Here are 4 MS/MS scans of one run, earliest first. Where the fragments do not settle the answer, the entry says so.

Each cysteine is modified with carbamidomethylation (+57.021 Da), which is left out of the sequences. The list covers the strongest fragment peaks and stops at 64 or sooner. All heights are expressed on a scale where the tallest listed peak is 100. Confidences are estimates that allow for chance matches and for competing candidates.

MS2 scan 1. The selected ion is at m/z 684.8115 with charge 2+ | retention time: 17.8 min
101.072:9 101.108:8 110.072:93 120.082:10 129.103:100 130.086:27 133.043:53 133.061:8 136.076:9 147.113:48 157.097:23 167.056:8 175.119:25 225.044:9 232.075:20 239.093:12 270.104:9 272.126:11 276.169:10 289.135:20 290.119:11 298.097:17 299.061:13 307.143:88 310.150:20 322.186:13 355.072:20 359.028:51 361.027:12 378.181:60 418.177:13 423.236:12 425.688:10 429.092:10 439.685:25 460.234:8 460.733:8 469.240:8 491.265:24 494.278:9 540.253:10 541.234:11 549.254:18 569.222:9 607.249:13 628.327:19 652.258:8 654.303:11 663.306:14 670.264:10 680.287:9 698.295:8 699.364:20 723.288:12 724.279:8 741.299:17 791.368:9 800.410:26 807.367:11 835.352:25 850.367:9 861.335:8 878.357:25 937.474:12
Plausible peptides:
* [Carbamyl]-IDCHTAHIACK 50%
* [Carbamyl]-LDCHTAHIACK 50%
These differ only by I and L, which have the same mass.
Interpreted peaks for the leading candidate: 101.108 -> K immonium | 110.072 -> H immonium | 129.103 -> a1 | 130.086 -> y1-NH3 | 133.043 -> C(cam) immonium | 147.113 -> y1 | 157.097 -> b1 | 232.075 -> int AC | 270.104 -> int CH-CO | 272.126 -> b2 | 289.135 -> y2-H2O | 290.119 -> y2-NH3 | 298.097 -> int CH | 307.143 -> y2 | 310.150 -> int HTA | 322.186 -> int AHI | 378.181 -> y3 | 423.236 -> int TAHI | 439.685 -> b7^2 | 460.234 -> y8-H2O^2 | 460.733 -> y8-H2O^2 13C | 469.240 -> y8^2 | 491.265 -> y4 | 540.253 -> y9-H2O^2 | 549.254 -> y9^2 | 569.222 -> b4 | 628.327 -> y5 | 652.258 -> b5-H2O | 670.264 -> b5 | 699.364 -> y6 | 723.288 -> b6-H2O | 741.299 -> b6 | 800.410 -> y7 | 850.367 -> a7 | 878.357 -> b7 | 937.474 -> y8

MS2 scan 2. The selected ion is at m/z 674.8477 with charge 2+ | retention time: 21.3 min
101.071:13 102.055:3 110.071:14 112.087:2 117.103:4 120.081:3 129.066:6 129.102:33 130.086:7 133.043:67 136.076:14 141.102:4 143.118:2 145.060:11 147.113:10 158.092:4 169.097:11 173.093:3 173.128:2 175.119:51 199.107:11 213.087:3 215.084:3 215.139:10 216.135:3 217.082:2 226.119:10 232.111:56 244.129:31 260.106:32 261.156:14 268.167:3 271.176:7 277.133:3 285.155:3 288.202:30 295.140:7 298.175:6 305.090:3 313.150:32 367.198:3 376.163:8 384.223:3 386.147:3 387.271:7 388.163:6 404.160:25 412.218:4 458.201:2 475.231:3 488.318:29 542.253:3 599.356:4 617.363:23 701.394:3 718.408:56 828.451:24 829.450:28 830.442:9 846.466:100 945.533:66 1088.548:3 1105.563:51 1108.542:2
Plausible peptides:
* SGVCVQTETVLR 99%
Interpreted peaks: 101.071 -> Q immonium | 102.055 -> E immonium | 112.087 -> R-NH3 immonium | 133.043 -> C(cam) immonium | 145.060 -> b2 | 158.092 -> y1-NH3 | 175.119 -> y1 | 216.135 -> a3 | 226.119 -> b3-H2O | 232.111 -> int VC-CO | 244.129 -> b3 | 260.106 -> int VC | 271.176 -> y2-NH3 | 288.202 -> y2 | 376.163 -> a4 | 386.147 -> b4-H2O | 387.271 -> y3 | 388.163 -> int CVQ | 404.160 -> b4 | 488.318 -> y4 | 599.356 -> y5-H2O | 617.363 -> y5 | 718.408 -> y6 | 828.451 -> y7-H2O | 846.466 -> y7 | 945.533 -> y8 | 1105.563 -> y9

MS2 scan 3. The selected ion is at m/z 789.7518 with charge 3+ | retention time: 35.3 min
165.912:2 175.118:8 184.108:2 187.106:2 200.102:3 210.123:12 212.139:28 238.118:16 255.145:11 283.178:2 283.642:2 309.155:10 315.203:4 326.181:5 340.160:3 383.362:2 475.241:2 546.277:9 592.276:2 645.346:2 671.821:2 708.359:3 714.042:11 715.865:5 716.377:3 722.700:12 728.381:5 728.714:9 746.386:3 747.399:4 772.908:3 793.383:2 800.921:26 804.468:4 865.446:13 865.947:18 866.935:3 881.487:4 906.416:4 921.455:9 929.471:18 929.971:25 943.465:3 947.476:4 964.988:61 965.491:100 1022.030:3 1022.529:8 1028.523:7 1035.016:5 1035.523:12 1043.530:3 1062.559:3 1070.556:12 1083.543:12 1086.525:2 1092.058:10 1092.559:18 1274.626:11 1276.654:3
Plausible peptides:
* ALPRAQ[Deamidated]EGLRPGTLCTVAGWGR 75%
* ALPR[Deamidated]AQEGLRPGTLCTVAGWGR 20%
Localization is not certain.
Interpreted peaks for the leading candidate: 175.118 -> y1 | 475.241 -> y4 | 546.277 -> y5 | 645.346 -> y6 | 715.865 -> y13^2 | 728.381 -> y7-H2O | 746.386 -> y7 | 800.921 -> y15^2 | 865.446 -> y16^2 | 865.947 -> y16^2 13C | 906.416 -> y8 | 921.455 -> y17-NH3^2 | 929.971 -> y17^2 | 965.491 -> y18^2 | 1035.016 -> y19-NH3^2 | 1043.530 -> y19^2 | 1083.543 -> y20-NH3^2 | 1092.058 -> y20^2 | 1092.559 -> y20^2 13C | 1274.626 -> y12

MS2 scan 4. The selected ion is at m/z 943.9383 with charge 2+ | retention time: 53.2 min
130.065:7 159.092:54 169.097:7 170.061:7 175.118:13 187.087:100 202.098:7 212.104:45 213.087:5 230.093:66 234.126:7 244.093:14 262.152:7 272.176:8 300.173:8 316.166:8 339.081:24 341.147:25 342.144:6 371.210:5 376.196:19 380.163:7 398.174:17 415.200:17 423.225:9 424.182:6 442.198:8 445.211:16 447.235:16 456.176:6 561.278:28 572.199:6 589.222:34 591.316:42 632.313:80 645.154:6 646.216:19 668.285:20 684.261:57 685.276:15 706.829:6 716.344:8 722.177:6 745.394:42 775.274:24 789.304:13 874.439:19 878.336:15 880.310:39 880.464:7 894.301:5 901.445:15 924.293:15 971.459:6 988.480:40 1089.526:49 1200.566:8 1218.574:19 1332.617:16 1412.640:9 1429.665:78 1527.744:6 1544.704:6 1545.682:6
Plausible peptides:
* [Carbamyl]-WLDPNETNEIANANSR 99%
Interpreted peaks: 159.092 -> W immonium | 175.118 -> y1 | 202.098 -> a1 | 212.104 -> int PN | 213.087 -> int DP | 230.093 -> b1 | 244.093 -> int NE | 262.152 -> y2 | 341.147 -> int PNE | 376.196 -> y3 | 447.235 -> y4 | 456.176 -> int DPNE | 561.278 -> y5 | 632.313 -> y6 | 685.276 -> int PNETNE | 706.829 -> y13-NH3^2 | 745.394 -> y7 | 874.439 -> y8 | 971.459 -> y9-NH3 | 988.480 -> y9 | 1089.526 -> y10 | 1200.566 -> y11-H2O | 1218.574 -> y11 | 1332.617 -> y12 | 1412.640 -> y13-NH3 | 1429.665 -> y13 | 1544.704 -> y14

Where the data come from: Species: Homo sapiens. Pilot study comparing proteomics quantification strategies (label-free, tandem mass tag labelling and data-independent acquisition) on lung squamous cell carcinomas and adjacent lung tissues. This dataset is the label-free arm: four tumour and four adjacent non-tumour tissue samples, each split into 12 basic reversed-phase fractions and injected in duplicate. Recorded for this sample: material: lung tissue; clinical group: lung squamous cell carcinoma tumor; method: label-free LC-MS/MS, Q Exactive, basic reversed-phase fractionation; fraction: bRPLC fraction 08. Fragmentation: HCD.